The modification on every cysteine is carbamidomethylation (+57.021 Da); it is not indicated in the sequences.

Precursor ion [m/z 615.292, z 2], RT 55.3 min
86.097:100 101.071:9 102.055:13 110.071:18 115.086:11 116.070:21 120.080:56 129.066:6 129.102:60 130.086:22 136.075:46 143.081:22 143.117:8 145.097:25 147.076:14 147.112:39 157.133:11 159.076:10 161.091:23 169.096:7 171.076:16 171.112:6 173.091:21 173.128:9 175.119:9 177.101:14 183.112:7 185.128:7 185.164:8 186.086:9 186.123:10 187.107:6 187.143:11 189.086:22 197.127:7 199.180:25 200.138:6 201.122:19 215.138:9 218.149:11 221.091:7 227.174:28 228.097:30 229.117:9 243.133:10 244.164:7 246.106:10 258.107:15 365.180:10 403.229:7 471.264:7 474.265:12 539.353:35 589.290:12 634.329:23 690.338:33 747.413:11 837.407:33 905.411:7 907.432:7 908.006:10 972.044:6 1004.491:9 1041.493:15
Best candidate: STGFFTDANAAK
ID confidence: 99%
Modified residues: none
Explained intensity: 38%
Marked peaks:
| m/z | ion |
|---|---|
| 120.080 | imm F |
| 129.102 | y(1)-H2O |
| 130.086 | y(1)-NH3 |
| 147.112 | y(1) |
| 161.091 | a(2) |
| 171.076 | b(2)-H2O |
| 189.086 | b(2) |
| 200.138 | y(2)-H2O |
| 201.122 | y(2)-NH3 |
| 218.149 | y(2) |
| 228.097 | b(3)-H2O |
| 246.106 | b(3) |
| 403.229 | y(4) |
| 474.265 | y(5) |
| 589.290 | y(6) |
| 690.338 | y(7) |
| 837.407 | y(8) |
| 1041.493 | y(10) |

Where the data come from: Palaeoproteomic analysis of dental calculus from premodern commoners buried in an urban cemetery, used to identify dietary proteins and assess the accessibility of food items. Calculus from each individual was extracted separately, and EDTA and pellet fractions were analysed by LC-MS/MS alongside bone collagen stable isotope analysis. Sample conditions: organism: Homo sapiens; material: dental calculus (archaeological). Digestion of the proteins employed trypsin. Acquired on Q Exactive Plus with HCD.